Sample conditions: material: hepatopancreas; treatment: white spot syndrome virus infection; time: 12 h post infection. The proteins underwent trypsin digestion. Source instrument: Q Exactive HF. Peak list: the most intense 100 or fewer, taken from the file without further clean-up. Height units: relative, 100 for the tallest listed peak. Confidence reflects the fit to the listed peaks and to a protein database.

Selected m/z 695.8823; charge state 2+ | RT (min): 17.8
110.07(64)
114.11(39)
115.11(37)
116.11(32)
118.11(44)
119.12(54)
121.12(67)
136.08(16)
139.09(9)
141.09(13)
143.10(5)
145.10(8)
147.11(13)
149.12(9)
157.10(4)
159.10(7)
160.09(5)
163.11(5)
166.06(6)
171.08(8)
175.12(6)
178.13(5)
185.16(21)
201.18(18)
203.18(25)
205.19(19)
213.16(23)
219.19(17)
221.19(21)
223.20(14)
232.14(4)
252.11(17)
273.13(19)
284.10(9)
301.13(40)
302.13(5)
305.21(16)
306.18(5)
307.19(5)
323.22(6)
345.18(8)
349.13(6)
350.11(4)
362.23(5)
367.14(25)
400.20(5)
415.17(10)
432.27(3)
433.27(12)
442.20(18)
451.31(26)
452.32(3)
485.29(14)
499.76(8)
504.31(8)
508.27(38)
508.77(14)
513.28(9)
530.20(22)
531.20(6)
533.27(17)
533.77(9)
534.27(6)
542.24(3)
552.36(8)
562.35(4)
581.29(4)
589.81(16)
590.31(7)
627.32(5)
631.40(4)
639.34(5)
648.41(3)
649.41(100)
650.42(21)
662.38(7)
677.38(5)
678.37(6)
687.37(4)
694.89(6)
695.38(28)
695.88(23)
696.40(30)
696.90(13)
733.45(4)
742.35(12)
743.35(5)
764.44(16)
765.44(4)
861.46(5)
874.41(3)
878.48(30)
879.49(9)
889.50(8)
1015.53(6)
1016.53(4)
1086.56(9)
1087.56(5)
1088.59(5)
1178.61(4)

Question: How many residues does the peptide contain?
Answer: 9 residues long.

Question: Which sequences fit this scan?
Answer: IVYHNDPTK(itraq8) (almost certain, 99%)

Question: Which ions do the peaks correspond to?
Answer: 110.07: Imm-H | 114.11: reporter | 115.11: reporter | 116.11: reporter | 118.11: reporter | 119.12: reporter | 121.12: reporter | 136.08: Imm-Y | 185.16: a2 | 213.16: b2 | 252.11: HN internal | 273.13: YH-CO internal | 301.13: YH internal | 302.13: YH internal M+1 | 367.14: HND internal | 400.20: VYH internal | 415.17: YHN internal | 451.31: y1 | 452.32: y1 M+1 | 499.76: y6-NH3 2+ | 508.27: y6 2+ | 508.77: y6 2+ M+1 | 513.28: b4 | 530.20: YHND internal | 531.20: YHND internal M+1 | 552.36: y2 | 581.29: y7-NH3 2+ | 589.81: y7 2+ | 590.31: y7 2+ M+1 | 627.32: b5 | 631.40: y3-H2O | 639.34: y8 2+ | 649.41: y3 | 650.42: y3 M+1 | 687.37: precursor-NH3 2+ | 695.88: precursor 2+ | 742.35: b6 | 743.35: b6 M+1 | 764.44: y4 | 765.44: y4 M+1 | 861.46: y5-NH3 | 878.48: y5 | 879.49: y5 M+1 | 1015.53: y6 | 1016.53: y6 M+1 | 1178.61: y7

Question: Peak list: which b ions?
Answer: b2, b4, b5 and b6.

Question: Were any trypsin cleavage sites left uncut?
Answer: The peptide contains none.

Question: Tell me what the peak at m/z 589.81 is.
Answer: The peak at m/z 589.81 is y7 2+: the last 7 residues (YHNDPTK), charge 2+.

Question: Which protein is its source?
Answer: RNA-directed DNA polymerase (C7M84_000821, A0A423TVE1), residues 1354 to 1362; it is shared, with other genes numbering 1.